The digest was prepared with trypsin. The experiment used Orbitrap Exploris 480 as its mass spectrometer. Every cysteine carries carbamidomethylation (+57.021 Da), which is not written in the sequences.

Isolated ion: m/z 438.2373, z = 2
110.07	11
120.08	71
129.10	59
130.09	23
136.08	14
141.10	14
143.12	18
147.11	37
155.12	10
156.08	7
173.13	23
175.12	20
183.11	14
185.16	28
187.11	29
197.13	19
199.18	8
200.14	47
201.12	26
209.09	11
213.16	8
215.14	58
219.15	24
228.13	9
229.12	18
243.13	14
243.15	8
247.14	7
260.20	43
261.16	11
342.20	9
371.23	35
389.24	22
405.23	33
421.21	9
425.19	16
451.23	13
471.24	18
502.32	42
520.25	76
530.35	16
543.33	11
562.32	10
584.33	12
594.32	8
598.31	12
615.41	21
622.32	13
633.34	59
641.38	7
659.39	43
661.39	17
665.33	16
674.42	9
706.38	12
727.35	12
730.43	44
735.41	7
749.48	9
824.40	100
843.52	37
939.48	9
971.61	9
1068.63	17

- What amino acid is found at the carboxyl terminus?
  R = arginine.

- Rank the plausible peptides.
  1. ELLDMVR (90%)

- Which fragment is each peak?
  175.12: y1, 215.14: a2, 243.13: b2, 405.23: y3, 471.24: b4, 520.25: y4, 633.34: y5

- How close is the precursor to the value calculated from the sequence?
  Computed m/z 438.2364, giving +2.1 ppm error.